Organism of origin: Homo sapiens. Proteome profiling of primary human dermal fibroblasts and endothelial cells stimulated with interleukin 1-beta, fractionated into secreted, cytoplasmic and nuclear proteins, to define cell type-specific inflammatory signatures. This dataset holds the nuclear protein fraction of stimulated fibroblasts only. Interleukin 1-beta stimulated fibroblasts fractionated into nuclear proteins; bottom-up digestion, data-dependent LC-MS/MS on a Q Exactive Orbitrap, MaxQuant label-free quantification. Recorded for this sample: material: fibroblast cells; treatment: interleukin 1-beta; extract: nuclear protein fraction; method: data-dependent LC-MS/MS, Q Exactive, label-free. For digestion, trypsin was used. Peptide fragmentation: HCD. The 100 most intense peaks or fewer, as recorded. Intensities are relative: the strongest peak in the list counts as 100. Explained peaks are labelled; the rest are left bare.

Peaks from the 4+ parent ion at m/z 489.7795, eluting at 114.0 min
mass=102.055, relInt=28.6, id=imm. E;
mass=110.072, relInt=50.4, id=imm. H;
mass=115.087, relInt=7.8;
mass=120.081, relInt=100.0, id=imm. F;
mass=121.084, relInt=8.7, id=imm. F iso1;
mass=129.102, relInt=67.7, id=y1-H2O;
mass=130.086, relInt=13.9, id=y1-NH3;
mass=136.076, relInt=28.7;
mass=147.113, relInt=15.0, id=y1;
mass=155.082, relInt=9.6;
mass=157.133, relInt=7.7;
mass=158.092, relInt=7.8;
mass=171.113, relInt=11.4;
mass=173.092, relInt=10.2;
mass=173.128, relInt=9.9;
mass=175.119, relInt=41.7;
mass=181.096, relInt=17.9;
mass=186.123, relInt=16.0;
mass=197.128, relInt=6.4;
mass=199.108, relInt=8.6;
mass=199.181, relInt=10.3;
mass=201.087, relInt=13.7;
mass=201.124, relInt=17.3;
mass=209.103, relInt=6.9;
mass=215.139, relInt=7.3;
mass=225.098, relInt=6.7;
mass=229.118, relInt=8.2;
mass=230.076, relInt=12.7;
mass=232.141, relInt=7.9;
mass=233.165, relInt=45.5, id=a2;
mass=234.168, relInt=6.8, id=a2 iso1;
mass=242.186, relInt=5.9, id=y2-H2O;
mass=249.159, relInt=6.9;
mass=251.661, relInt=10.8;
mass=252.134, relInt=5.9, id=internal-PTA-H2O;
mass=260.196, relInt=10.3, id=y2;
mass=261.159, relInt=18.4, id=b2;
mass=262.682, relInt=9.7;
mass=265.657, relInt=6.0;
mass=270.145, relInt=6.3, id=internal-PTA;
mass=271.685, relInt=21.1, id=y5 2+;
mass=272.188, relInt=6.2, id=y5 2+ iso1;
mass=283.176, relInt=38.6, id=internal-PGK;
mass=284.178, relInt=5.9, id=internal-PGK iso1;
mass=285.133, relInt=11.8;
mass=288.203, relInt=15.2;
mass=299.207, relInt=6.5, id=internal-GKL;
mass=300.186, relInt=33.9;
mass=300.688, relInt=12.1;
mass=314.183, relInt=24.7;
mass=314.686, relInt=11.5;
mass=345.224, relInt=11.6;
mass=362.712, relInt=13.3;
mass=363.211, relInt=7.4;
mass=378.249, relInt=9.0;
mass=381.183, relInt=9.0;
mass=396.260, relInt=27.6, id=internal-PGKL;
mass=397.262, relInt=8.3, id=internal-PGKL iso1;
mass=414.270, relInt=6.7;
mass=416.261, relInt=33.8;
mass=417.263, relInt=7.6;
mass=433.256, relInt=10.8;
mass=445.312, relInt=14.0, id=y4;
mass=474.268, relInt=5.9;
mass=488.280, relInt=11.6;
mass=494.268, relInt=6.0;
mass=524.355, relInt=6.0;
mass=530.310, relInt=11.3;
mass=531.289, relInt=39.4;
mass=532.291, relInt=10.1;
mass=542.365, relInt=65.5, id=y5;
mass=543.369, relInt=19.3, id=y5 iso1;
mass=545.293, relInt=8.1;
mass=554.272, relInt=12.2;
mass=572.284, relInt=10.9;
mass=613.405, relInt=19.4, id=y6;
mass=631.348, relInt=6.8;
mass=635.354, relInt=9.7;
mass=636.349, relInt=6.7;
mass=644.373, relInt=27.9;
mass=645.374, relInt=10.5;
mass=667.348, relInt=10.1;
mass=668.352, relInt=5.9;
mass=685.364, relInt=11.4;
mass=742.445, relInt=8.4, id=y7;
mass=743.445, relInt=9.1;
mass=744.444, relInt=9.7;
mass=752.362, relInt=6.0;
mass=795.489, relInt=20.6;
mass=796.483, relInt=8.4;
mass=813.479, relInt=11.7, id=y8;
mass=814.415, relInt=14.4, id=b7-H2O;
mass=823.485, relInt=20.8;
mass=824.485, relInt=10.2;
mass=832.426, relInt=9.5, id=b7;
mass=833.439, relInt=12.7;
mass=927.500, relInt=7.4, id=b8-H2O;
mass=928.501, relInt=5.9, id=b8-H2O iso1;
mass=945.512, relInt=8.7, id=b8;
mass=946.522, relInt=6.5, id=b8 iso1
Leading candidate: LFIFHSSLPTAEAPGKLK
Reliability: 99%
Could also be: none close
Modifications: none
Calculated monoisotopic mass: 1955.0880 Da
Intensity explained: 45%
Source protein: Protein transport protein Sec24D (SEC24D, O94855)
Position in protein: 577-594
Species: Homo sapiens
Order taken from the database: L1-F2, I3-S7, P9-T10, G15-K16